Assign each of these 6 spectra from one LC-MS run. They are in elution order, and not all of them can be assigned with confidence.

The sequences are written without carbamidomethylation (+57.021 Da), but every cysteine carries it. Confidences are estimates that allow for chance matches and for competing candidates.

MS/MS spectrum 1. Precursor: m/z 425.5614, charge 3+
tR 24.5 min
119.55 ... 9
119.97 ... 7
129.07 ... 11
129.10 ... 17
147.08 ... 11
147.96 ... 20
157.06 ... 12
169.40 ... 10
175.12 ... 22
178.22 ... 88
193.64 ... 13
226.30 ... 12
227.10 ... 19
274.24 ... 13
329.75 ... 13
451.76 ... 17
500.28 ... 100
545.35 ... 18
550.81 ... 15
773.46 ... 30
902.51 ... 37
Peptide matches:
1. SSTPEEVK[GG]KR | 0.60
2. SSTPEEVKK[GG]R | 0.35
The doubt is over which residue is modified.
From protein: Cofilin-1 (CFL1, P23528)
Protein's organism: Homo sapiens
Neutral mass: 1273.662 Da
Peak assignments under the best match: y(1) 175.12; y(3) 545.35; y(5) 773.46; y(6) 902.51; y(6)^2+ 451.76; y(7)^2+ 500.28; y(8)^2+ 550.81; b(2)-H2O 157.06; a(2) 147.08; PE internal 227.10

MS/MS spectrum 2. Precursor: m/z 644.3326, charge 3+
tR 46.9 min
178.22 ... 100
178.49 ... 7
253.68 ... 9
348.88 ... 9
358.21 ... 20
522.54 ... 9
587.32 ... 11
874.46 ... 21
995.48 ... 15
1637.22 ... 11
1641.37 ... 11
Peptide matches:
1. NTGTEAK[GG]IQSTVTQPGGK | 0.60
2. something else | 0.40
Neutral mass: 1929.976 Da
Peak assignments: y(4) 358.21; y(6) 587.32; y(9) 874.46

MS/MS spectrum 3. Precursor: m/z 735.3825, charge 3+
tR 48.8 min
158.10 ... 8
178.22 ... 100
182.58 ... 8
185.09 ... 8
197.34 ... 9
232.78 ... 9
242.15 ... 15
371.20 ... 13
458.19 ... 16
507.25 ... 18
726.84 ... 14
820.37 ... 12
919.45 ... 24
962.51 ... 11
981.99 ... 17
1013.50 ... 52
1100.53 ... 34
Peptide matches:
1. IQEFKPSNK[GG]VVQTDETAR | 0.45
2. IQEFK[GG]PSNKVVQTDETAR | 0.15
3. something else | 0.40
The doubt is over which residue is modified.
Neutral mass: 2203.126 Da
Peak assignments under the best match: y(7) 820.37; y(8) 919.45; y(16)^2+ 981.99; b(2) 242.15; b(3) 371.20; y(1)-NH3 158.10

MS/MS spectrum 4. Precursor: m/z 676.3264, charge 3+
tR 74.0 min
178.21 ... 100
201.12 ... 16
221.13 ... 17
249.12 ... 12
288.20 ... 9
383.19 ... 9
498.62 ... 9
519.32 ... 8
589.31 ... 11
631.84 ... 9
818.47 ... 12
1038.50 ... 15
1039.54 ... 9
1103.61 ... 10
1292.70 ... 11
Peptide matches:
1. TFVSGACDASSK[GG]LWDIR | 0.60
2. something else | 0.40
Neutral mass: 2025.957 Da
Peak assignments: y(2) 288.20; y(4) 589.31; b(2) 249.12; a(2) 221.13

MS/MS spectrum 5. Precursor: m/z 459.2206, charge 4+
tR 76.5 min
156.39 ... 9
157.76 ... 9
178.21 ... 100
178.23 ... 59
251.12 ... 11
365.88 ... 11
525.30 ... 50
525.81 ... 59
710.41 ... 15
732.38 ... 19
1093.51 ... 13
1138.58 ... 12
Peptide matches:
1. FMEDMMPK[GG]VHWLR | 0.60
2. something else | 0.40
Neutral mass: 1832.853 Da
Peak assignments: y(5) 710.41; y(7)^2+ 525.30; a(2) 251.12; y(7)^2+ M+1 525.81

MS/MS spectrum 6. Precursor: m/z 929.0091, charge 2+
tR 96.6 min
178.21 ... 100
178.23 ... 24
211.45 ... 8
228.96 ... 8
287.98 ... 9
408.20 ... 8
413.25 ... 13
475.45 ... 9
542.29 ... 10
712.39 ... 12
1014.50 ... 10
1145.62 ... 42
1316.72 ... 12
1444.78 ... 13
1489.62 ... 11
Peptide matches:
1. GLK[GG]EGIPALDNFLDKL | 0.60
2. something else | 0.40
Neutral mass: 1856.004 Da
Peak assignments: y(10) 1145.62; b(3) 413.25; b(4) 542.29

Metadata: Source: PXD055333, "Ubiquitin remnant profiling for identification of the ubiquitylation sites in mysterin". The biological material was derived from Homo sapiens. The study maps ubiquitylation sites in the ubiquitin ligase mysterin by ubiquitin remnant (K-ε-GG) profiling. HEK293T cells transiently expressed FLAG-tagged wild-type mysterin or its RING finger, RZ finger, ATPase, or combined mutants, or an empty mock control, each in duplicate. Conditions of this sample: strain: HEK293T; material: cells; genotype: mysterin RZ finger mutant (H4509A) overexpression; extract: K-ε-GG ubiquitin remnant peptide enrichment. Protease: trypsin. Instrument: Orbitrap Fusion Lumos; fragmentation: HCD.